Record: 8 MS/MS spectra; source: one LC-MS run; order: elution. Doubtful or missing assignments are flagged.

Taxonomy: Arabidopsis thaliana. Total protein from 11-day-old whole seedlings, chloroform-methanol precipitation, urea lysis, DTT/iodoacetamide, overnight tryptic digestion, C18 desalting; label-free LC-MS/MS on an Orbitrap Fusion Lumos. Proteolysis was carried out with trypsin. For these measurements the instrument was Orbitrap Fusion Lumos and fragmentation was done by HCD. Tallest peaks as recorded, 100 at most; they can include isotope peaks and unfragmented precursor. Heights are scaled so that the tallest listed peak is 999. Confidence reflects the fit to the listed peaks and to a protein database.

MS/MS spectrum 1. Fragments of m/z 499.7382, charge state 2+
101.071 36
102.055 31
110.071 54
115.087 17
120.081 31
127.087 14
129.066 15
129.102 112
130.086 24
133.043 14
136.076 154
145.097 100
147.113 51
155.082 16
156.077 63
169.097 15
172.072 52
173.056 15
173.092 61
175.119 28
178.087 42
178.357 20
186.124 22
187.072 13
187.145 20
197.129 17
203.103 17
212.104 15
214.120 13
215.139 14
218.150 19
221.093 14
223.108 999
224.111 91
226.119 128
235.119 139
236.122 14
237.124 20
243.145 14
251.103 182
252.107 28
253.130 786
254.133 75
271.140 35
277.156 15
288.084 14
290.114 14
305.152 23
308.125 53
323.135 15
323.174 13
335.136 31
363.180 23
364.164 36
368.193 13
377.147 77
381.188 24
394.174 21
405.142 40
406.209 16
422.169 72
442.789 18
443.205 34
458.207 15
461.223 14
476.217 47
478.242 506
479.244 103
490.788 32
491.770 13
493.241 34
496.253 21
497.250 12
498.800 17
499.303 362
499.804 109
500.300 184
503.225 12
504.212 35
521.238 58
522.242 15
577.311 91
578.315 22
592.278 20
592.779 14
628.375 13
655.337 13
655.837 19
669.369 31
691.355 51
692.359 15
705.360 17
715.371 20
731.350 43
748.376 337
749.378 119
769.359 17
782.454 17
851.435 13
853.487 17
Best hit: SYGNVPQPH
Estimated confidence: very strong
Competing matches: none found
Formula: C44H63N13O14 | Share of listed intensity explained: 70% | Source protein: 12-oxophytodienoate reductase 1 (OPR1, Q8LAH7) | Precursor neutral mass: 997.462 Da | Specificity: one end was not made by the enzyme | Residues the ladder does not order: S1-Y2
Ion assignments: imm Q = 101.071; imm H = 110.071; imm Y = 136.076; y1 = 156.077; int(GN) = 172.072; int(NV-CO) = 186.124; int(VP) = 197.129; int(NV) = 214.120; int(YG) = 221.093; a2 = 223.108; a2 M+1 = 224.111; int(PQ) = 226.119; y2-H2O = 235.119; y2-H2O M+1 = 236.122; b2 = 251.103; b2 M+1 = 252.107; y2 = 253.130; y2 M+1 = 254.133; int(GNV) = 271.140; b3-H2O = 290.114; b3 = 308.125; int(PQP) = 323.174; int(YGN) = 335.136; y3-H2O = 363.180; y3-NH3 = 364.164; int(GNVP) = 368.193; y3 = 381.188; a4 = 394.174; b4-NH3 = 405.142; b4 = 422.169; y4 = 478.242; y4 M+1 = 479.244; a5 = 493.241; b5-H2O = 503.225; b5-NH3 = 504.212; b5 = 521.238; b5 M+1 = 522.242; y5 = 577.311; y5 M+1 = 578.315; y6 = 691.355; y6 M+1 = 692.359; y7-NH3 = 731.350; y7 = 748.376; y7 M+1 = 749.378

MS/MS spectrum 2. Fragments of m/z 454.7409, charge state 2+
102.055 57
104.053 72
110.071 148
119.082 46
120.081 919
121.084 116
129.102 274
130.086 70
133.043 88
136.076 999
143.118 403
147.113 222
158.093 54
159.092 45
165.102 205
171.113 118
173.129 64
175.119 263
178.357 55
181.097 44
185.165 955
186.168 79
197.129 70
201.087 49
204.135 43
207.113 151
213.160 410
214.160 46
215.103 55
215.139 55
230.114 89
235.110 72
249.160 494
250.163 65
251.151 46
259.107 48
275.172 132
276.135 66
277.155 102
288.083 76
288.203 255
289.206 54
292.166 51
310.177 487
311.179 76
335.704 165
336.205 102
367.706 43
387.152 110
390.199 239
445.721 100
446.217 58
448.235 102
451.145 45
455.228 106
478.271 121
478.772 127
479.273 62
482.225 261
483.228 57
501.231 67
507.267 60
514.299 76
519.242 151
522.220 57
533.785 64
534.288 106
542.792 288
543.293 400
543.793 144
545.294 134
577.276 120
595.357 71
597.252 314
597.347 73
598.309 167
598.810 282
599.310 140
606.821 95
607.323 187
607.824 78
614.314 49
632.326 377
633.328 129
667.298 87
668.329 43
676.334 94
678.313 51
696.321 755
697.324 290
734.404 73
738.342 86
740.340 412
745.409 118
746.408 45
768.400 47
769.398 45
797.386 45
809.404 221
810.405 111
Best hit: VLVDGDYK
Estimated confidence: very strong
Competing matches: none found
Formula: C41H65N9O14 | Share of listed intensity explained: 37% | Precursor neutral mass: 907.467 Da | Specificity: one end was not made by the enzyme | Residues the ladder does not order: G5-D6
Ion assignments: y1-H2O = 129.102; y1-NH3 = 130.086; imm Y = 136.076; y1 = 147.113; a2 = 185.165; a2 M+1 = 186.168; b2 = 213.160; int(DGD) = 288.083; y2-H2O = 292.166; y2 = 310.177; y2 M+1 = 311.179; int(VDGD) = 387.152; int(DGDY) = 451.145; y4 = 482.225; y4 M+1 = 483.228; y5 = 597.252; y6-H2O = 678.313; y6 = 696.321; y6 M+1 = 697.324; y7 = 809.404; y7 M+1 = 810.405

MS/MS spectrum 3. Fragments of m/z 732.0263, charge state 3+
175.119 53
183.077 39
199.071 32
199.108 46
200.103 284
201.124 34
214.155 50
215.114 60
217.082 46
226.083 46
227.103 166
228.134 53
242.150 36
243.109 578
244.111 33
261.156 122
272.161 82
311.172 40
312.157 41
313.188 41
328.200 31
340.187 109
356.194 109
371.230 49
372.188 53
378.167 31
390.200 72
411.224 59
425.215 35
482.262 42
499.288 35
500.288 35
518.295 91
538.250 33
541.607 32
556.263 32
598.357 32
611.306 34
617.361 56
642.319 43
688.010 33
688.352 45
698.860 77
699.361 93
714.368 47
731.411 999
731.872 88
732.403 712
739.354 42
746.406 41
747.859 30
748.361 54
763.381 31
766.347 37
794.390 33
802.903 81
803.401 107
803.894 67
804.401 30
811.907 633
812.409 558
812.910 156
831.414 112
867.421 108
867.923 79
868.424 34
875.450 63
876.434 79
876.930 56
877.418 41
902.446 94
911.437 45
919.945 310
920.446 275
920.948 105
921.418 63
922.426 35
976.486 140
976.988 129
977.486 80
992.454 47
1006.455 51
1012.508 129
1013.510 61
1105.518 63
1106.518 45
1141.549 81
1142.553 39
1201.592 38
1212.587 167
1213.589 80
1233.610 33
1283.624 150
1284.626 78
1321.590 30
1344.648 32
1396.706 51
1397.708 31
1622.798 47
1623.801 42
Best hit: [+43.0058]-AQISEPELAAEHEEVKENK
Estimated confidence: moderate
Competing matches: none found
Precursor neutral mass: 2193.057 Da
Ion assignments: int(SE-H2O) = 199.071; int(EP-CO) = 199.108; int(IS) = 201.124; int(QI-CO) = 214.155; a2 = 215.114; int(SE) = 217.082; b2-NH3 = 226.083; int(EP) = 227.103; int(QI) = 242.150; b2 = 243.109; b2 M+1 = 244.111; y2 = 261.156; a3 = 328.200; int(PEL) = 340.187; b3 = 356.194; y3-H2O = 372.188; y3 = 390.200; int(PELA) = 411.224; b4-H2O = 425.215; int(PELAA) = 482.262; y4-H2O = 500.288; y4 = 518.295; int(PELAAE) = 611.306; y5 = 617.361; y11^2 = 642.319; y12^2 = 698.860; y12^2 M+1 = 699.361; y6 = 746.406; y13^2 = 763.381; y14-H2O^2 = 802.903; y14-NH3^2 = 803.401; y14^2 = 811.907; y14^2 M+1 = 812.409; y14^2 M+2 = 812.910; y15-H2O^2 = 867.421; y15-H2O^2 M+1 = 867.923; y15-H2O^2 M+2 = 868.424; y7 = 875.450; y15^2 = 876.434; y15^2 M+1 = 876.930; y16^2 = 919.945; y16^2 M+1 = 920.446; y16^2 M+2 = 920.948; y17^2 = 976.486; y17^2 M+1 = 976.988; y17^2 M+2 = 977.486; y8 = 1012.508; y8 M+1 = 1013.510; y9 = 1141.549; y9 M+1 = 1142.553; y10 = 1212.587; y10 M+1 = 1213.589; y11 = 1283.624; y11 M+1 = 1284.626; y12 = 1396.706; y12 M+1 = 1397.708; y14 = 1622.798; y14 M+1 = 1623.801

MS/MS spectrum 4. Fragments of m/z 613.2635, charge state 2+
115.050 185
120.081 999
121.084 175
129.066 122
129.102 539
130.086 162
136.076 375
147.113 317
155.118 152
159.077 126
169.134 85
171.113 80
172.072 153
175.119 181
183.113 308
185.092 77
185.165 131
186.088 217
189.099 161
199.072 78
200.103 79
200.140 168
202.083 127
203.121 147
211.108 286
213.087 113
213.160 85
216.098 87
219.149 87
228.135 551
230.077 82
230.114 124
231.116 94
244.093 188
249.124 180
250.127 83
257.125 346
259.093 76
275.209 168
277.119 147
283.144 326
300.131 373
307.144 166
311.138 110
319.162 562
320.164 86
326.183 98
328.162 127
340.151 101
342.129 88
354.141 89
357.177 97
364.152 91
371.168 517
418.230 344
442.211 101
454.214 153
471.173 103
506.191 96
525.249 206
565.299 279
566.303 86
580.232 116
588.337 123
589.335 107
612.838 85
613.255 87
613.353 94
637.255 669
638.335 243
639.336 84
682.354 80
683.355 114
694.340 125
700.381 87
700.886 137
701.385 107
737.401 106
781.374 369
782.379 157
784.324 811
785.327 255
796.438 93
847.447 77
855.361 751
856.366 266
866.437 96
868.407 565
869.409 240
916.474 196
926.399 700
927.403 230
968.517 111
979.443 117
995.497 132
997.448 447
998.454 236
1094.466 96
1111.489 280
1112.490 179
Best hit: [+43.0058]-AGQAAFGNMC[+57.0215]R
Estimated confidence: strong
Competing matches: none found
Formula: C48H76N18O16S2 | Share of listed intensity explained: 36% | Precursor neutral mass: 1224.512 Da | Residues the ladder does not order: N8-C10
Ion assignments: b1 = 115.050; imm F = 120.081; imm F M+1 = 121.084; b2 = 172.072; y1 = 175.119; int(GQA) = 257.125; b3 = 300.131; int(GQAA) = 328.162; b4-NH3 = 354.141; b4 = 371.168; y4 = 580.232; y5 = 637.255; y6 = 784.324; y6 M+1 = 785.327; y7 = 855.361; y7 M+1 = 856.366; y8 = 926.399; y8 M+1 = 927.403; y10 = 1111.489; y10 M+1 = 1112.490

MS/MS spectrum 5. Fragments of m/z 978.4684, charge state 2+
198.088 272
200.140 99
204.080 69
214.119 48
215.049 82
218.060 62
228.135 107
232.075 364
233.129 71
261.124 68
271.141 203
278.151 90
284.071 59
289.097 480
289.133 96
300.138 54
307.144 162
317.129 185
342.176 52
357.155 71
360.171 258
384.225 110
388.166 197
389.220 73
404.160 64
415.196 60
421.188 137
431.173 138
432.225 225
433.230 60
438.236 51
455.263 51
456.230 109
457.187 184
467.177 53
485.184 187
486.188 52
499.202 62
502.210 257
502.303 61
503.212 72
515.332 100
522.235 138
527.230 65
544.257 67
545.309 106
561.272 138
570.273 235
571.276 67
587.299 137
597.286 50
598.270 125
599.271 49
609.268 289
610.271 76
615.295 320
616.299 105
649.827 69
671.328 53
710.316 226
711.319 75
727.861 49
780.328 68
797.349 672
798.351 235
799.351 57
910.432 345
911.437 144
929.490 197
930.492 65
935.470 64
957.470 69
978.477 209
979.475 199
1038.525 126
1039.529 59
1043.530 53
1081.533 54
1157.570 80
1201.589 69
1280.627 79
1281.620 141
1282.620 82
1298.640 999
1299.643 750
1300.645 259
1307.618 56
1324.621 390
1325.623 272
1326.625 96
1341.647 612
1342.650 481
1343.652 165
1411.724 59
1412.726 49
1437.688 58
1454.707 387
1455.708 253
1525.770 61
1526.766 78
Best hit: AC[+57.0215]GVNIPYK[+43.0058]ISTSTNC[+57.0215]K
Estimated confidence: strong
Competing matches: none found
Formula: C81H134N24O28S2 | Share of listed intensity explained: 59% | Precursor neutral mass: 1954.922 Da | Residues the ladder does not order: A1-C2, P7-Y8, C16-K17
Ion assignments: int(NI-CO) = 200.140; a2 = 204.080; int(VN) = 214.119; int(C[+57.0215]G) = 218.060; int(NI) = 228.135; b2 = 232.075; int(PY-CO) = 233.129; int(PY) = 261.124; int(GVN) = 271.141; b3 = 289.097; y2-H2O = 289.133; y2 = 307.144; int(C[+57.0215]GV) = 317.129; a4 = 360.171; int(GVNI) = 384.225; b4 = 388.166; y3-NH3 = 404.160; y3 = 421.188; int(C[+57.0215]GVN) = 431.173; int(PYK[+43.0058]) = 432.225; int(PYK[+43.0058]) M+1 = 433.230; b5-NH3 = 485.184; b5-NH3 M+1 = 486.188; b5 = 502.210; b5 M+1 = 503.212; y4 = 522.235; int(IPYK[+43.0058]) = 545.309; a6 = 587.299; b6-H2O = 597.286; b6-NH3 = 598.270; b6-NH3 M+1 = 599.271; y5 = 609.268; y5 M+1 = 610.271; b6 = 615.295; b6 M+1 = 616.299; y11^2 = 671.328; y6 = 710.316; y6 M+1 = 711.319; y7-NH3 = 780.328; y7 = 797.349; y7 M+1 = 798.351; y7 M+2 = 799.351; y8 = 910.432; y8 M+1 = 911.437; parent^2 = 978.477; y9 = 1081.533; y11-NH3 = 1324.621; y11-NH3 M+1 = 1325.623; y11-NH3 M+2 = 1326.625; y11 = 1341.647; y11 M+1 = 1342.650; y11 M+2 = 1343.652

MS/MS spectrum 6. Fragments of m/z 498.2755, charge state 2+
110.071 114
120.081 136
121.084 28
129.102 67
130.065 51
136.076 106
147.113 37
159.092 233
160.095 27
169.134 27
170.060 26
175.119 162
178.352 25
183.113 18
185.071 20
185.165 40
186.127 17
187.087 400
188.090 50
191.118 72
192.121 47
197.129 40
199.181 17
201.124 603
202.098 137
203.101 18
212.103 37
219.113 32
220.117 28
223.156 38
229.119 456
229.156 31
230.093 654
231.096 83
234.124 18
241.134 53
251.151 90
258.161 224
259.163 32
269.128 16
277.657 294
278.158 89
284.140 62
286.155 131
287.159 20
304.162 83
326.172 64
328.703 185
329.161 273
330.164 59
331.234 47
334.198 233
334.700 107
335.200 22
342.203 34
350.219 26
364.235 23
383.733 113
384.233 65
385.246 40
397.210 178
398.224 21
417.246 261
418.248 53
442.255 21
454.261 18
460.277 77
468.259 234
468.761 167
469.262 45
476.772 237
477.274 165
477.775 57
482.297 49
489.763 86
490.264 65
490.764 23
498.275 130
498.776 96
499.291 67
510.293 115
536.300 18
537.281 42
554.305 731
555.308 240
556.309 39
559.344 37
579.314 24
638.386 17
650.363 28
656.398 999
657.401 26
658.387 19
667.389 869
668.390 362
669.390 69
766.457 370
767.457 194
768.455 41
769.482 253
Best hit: [+43.0058]-WVIHIER
Estimated confidence: strong
Competing matches: none found
Formula: C46H70N14O11 | Share of listed intensity explained: 52% | Precursor neutral mass: 994.536 Da | Residues the ladder does not order: none
Ion assignments: imm H = 110.071; imm W = 159.092; imm W M+1 = 160.095; y1 = 175.119; a1 = 202.098; a1 M+1 = 203.101; int(IH-CO) = 223.156; b1 = 230.093; b1 M+1 = 231.096; int(IH) = 251.151; y4^2 = 277.657; y4^2 M+1 = 278.158; y2 = 304.162; b2 = 329.161; b2 M+1 = 330.164; y5^2 = 334.198; y5^2 M+1 = 334.700; y5^2 M+2 = 335.200; int(VIH) = 350.219; int(IHI) = 364.235; y6^2 = 383.733; y6^2 M+1 = 384.233; y3 = 417.246; y3 M+1 = 418.248; parent-NH3^2 = 489.763; parent-NH3^2 M+1 = 490.264; parent-NH3^2 M+2 = 490.764; parent^2 = 498.275; parent^2 M+1 = 498.776; y4-H2O = 536.300; y4-NH3 = 537.281; y4 = 554.305; y4 M+1 = 555.308; y4 M+2 = 556.309; y5-NH3 = 650.363; y5 = 667.389; y5 M+1 = 668.390; y5 M+2 = 669.390; y6 = 766.457; y6 M+1 = 767.457; y6 M+2 = 768.455

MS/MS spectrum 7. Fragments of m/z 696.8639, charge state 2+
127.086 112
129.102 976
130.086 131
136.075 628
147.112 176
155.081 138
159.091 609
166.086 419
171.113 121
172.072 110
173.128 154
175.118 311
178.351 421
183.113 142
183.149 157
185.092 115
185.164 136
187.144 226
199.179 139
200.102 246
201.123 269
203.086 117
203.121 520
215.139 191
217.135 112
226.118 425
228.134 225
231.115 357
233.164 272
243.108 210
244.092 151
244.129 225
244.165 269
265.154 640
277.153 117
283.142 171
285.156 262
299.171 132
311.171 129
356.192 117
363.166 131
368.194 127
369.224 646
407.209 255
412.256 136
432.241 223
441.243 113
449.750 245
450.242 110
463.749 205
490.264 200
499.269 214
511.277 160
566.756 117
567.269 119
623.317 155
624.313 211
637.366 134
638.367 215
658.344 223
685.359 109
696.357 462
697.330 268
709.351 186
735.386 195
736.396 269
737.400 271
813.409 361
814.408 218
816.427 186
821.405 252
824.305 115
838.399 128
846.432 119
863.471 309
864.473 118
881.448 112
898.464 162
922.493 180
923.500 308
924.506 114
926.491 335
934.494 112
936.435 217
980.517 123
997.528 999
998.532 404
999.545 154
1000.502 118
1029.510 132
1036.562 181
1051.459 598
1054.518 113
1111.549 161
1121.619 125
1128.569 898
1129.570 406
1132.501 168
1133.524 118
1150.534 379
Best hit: VKEEAQQLAMVF
Estimated confidence: very strong
Competing matches: none found
Formula: C62H101N15O19S | Share of listed intensity explained: 24% | Precursor neutral mass: 1391.713 Da | Specificity: one end was not made by the enzyme | Residues the ladder does not order: V1-Q7
Ion assignments: y1 = 166.086; y2 = 265.154; b7^2 = 407.209; int(AQQL) = 441.243; b8^2 = 463.749; b9-H2O^2 = 490.264; b9^2 = 499.269; b7 = 813.409; b7 M+1 = 814.408; b8 = 926.491; b9 = 997.528; b9 M+1 = 998.532; b10-NH3 = 1111.549; b10 = 1128.569; b10 M+1 = 1129.570

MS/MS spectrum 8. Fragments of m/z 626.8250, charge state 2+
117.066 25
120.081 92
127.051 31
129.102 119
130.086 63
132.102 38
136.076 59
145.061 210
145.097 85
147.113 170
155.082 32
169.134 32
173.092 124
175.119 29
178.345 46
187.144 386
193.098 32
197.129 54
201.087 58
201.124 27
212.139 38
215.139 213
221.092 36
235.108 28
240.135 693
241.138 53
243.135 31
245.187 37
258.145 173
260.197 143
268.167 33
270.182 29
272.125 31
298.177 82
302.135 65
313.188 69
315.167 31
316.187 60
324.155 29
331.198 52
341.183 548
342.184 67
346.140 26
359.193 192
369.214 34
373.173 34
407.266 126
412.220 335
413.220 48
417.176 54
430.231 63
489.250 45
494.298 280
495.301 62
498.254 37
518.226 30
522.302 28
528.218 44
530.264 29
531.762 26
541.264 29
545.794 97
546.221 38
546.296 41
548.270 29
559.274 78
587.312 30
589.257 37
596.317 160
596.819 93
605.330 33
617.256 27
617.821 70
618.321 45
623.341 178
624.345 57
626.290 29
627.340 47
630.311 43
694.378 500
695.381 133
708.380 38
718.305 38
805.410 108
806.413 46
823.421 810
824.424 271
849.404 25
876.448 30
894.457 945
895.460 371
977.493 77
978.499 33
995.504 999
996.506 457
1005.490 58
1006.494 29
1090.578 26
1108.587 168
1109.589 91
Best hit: [+43.0058]-TLTAEAESFLK
Estimated confidence: strong
Competing matches: none found
Formula: C55H89N13O20 | Share of listed intensity explained: 83% | Source protein: ATP synthase subunit alpha, chloroplastic (atpA, P56757) | Precursor neutral mass: 1251.635 Da | Residues the ladder does not order: none
Ion assignments: a1 = 117.066; imm F = 120.081; y1-H2O = 129.102; y1-NH3 = 130.086; b1 = 145.061; int(TA-CO) = 145.097; y1 = 147.113; int(TA-H2O) = 155.082; int(TA) = 173.092; int(LT-CO) = 187.144; int(LT-H2O) = 197.129; int(AE) = 201.087; int(LT) = 215.139; int(SF) = 235.108; b2-H2O = 240.135; b2-H2O M+1 = 241.138; b2 = 258.145; y2 = 260.197; int(AEA) = 272.125; int(TAE) = 302.135; a3 = 331.198; b3-H2O = 341.183; b3-H2O M+1 = 342.184; b3 = 359.193; int(TAEA) = 373.173; y3 = 407.266; b4 = 430.231; y9-H2O^2 = 489.250; y4 = 494.298; y4 M+1 = 495.301; y9^2 = 498.254; b5-H2O = 541.264; y10-H2O^2 = 545.794; y10-H2O^2 M+1 = 546.296; b5 = 559.274; y5-H2O = 605.330; parent-H2O^2 = 617.821; parent-H2O^2 M+1 = 618.321; y5 = 623.341; y5 M+1 = 624.345; b6 = 630.311; y6 = 694.378; y6 M+1 = 695.381; y7-H2O = 805.410; y7-H2O M+1 = 806.413; y7 = 823.421; y7 M+1 = 824.424; y8-H2O = 876.448; y8 = 894.457; y8 M+1 = 895.460; y9-H2O = 977.493; y9-H2O M+1 = 978.499; y9 = 995.504; y9 M+1 = 996.506; y10-H2O = 1090.578; y10 = 1108.587; y10 M+1 = 1109.589